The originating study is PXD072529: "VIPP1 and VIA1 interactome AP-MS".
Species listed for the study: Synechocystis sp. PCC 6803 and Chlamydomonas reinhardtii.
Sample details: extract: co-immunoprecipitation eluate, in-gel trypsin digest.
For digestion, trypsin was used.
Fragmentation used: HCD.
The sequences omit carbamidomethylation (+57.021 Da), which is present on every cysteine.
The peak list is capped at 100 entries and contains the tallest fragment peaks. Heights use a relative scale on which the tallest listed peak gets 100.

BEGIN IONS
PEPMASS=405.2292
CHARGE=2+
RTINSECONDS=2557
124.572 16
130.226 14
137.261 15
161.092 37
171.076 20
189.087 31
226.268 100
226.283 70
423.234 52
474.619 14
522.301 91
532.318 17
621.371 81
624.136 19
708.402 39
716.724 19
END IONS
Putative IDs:
1) TSVVTFR (firm)
Modifications: none; Monoisotopic mass: 808.4443 Da; Explained intensity: 55%; Backbone bonds with an ion: 4 of 6; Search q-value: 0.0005; From protein: Decapping nuclease (CHLRE_07g338400v5, A0A2K3DKC4); Protein positions: 105-111; Measured neutral mass: 808.444 Da; Residues whose order the peaks leave open: T5-R7
Ions assigned: {"161.092": "a2", "171.076": "b2-18", "189.087": "b2", "423.234": "y3", "522.301": "y4", "621.371": "y5", "708.402": "y6"}